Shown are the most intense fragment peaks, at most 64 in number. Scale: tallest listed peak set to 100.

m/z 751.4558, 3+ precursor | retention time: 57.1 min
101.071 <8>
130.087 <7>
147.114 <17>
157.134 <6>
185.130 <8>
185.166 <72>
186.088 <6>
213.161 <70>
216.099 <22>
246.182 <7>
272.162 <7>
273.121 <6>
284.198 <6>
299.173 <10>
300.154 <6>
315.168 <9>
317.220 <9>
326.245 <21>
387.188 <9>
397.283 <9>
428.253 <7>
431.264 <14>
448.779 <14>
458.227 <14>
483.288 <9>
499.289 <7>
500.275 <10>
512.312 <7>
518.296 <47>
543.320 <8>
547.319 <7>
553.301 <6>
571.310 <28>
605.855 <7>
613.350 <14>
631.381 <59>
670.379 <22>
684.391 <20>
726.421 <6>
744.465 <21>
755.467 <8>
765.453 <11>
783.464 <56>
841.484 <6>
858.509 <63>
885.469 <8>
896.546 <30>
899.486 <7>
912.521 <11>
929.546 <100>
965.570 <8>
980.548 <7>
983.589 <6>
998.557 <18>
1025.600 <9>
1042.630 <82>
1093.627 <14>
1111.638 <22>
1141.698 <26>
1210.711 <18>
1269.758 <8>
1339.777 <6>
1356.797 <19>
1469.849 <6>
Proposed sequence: LVLADTGLISQVIANLLSNAVK, good
Modifications: none; Elemental formula: C101H178N26O31; Precursor error: +13.5 ppm; Bond coverage: 19 of 21; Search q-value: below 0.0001; Protein: histidine kinase (DVU_0755, Q72E24); Position in protein: 328-349; Taxon: Nitratidesulfovibrio vulgaris; Neutral mass: 2251.346 Da; Residues whose order the peaks leave open: L1-V2, T6-G7
Ions assigned:
- 147.114: y1
- 246.182: y2
- 317.220: y3
- 431.264: y4
- 518.296: y5
- 631.381: y6
- 744.465: y7
- 858.509: y8
- 929.546: y9
- 1042.630: y10
- 1141.698: y11
- 1269.758: y12
- 1356.797: y13
- 213.161: b2
- 326.245: b3
- 397.283: b4
- 512.312: b5
- 670.379: b7
- 783.464: b8
- 896.546: b9
- 983.589: b10
- 1111.638: b11
- 1210.711: b12
- 130.087: y1-NH3
- 841.484: y8-NH3
- 912.521: y9-NH3
- 1025.600: y10-NH3
- 765.453: b8-H2O
- 965.570: b10-H2O
- 1093.627: b11-H2O
- 185.166: a2
- 755.467: a8
- 157.134: internal LA-CO
- 185.130: internal LA
- 186.088: internal AN
- 216.099: internal SQ
- 272.162: internal TGL
- 273.121: internal SNA
- 284.198: internal VLA
- 299.173: internal IAN
- 300.154: internal LAD
- 315.168: internal SQV
- 387.188: internal DTGL
- 428.253: internal ISQV
- 101.071: imm Q

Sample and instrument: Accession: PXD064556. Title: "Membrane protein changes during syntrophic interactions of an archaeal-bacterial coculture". The study covers Nitratidesulfovibrio vulgaris str. Hildenborough and Methanococcus maripaludis S2. The protease used was trypsin. Fragmentation by HCD; spectra measured on Orbitrap Exploris 480.